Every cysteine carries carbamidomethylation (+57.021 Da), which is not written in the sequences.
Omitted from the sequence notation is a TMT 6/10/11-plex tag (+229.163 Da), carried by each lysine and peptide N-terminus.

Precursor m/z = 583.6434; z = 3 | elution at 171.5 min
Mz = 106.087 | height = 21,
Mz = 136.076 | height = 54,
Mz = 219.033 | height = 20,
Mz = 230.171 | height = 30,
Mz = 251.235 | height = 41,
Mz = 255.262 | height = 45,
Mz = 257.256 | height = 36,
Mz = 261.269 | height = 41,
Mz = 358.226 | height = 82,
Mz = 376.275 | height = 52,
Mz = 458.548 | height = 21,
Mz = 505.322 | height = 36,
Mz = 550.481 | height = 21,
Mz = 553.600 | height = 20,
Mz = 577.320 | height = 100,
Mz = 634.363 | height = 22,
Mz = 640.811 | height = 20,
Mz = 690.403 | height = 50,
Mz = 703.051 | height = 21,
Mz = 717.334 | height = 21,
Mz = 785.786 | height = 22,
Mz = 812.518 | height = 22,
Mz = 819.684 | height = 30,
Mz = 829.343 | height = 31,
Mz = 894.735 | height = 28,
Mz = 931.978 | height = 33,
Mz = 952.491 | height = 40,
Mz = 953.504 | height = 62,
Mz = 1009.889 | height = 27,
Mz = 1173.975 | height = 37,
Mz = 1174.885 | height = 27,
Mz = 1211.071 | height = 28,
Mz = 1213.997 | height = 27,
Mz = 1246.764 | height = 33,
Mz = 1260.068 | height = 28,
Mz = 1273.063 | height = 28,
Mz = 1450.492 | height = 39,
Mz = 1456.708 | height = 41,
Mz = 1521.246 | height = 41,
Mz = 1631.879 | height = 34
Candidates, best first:
1. AFELFDYEEK (very high)
Error: +0.5 ppm
Bond coverage: 6 of 9
Taxon: Mytilus galloprovincialis
Residues whose order the peaks leave open: A1-E3, F5-D6
Identified fragments:
Mz = 106.087 | height = 21 | ann = ?,
Mz = 136.076 | height = 54 | ann = immonium Y,
Mz = 219.033 | height = 20 | ann = ?,
Mz = 230.171 | height = 30 | ann = intact tag,
Mz = 251.235 | height = 41 | ann = ?,
Mz = 255.262 | height = 45 | ann = ?,
Mz = 257.256 | height = 36 | ann = ?,
Mz = 261.269 | height = 41 | ann = ?,
Mz = 358.226 | height = 82 | ann = ?,
Mz = 376.275 | height = 52 | ann = y1+,
Mz = 458.548 | height = 21 | ann = ?,
Mz = 505.322 | height = 36 | ann = y2+,
Mz = 550.481 | height = 21 | ann = ?,
Mz = 553.600 | height = 20 | ann = ?,
Mz = 577.320 | height = 100 | ann = b3+,
Mz = 634.363 | height = 22 | ann = y3+,
Mz = 640.811 | height = 20 | ann = ?,
Mz = 690.403 | height = 50 | ann = b4+,
Mz = 703.051 | height = 21 | ann = ?,
Mz = 717.334 | height = 21 | ann = ?,
Mz = 785.786 | height = 22 | ann = ?,
Mz = 812.518 | height = 22 | ann = ?,
Mz = 819.684 | height = 30 | ann = ?,
Mz = 829.343 | height = 31 | ann = ?,
Mz = 894.735 | height = 28 | ann = ?,
Mz = 931.978 | height = 33 | ann = ?,
Mz = 952.491 | height = 40 | ann = b6+,
Mz = 953.504 | height = 62 | ann = ?,
Mz = 1009.889 | height = 27 | ann = ?,
Mz = 1173.975 | height = 37 | ann = ?,
Mz = 1174.885 | height = 27 | ann = ?,
Mz = 1211.071 | height = 28 | ann = ?,
Mz = 1213.997 | height = 27 | ann = ?,
Mz = 1246.764 | height = 33 | ann = ?,
Mz = 1260.068 | height = 28 | ann = ?,
Mz = 1273.063 | height = 28 | ann = ?,
Mz = 1450.492 | height = 39 | ann = ?,
Mz = 1456.708 | height = 41 | ann = ?,
Mz = 1521.246 | height = 41 | ann = ?,
Mz = 1631.879 | height = 34 | ann = ?

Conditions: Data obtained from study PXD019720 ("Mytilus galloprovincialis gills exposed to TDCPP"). Derived from Mytilus galloprovincialis. Conditions of this sample: run type: fraction series; material: gills; mixed conditions: control, solvent control (acetone) and TDCPP 10 µg/L at 7 and 28 days; extract: high pH reversed-phase peptide fraction; fraction: fraction 4. The sample was digested using trypsin. Acquisition instrument: LTQ Orbitrap Elite.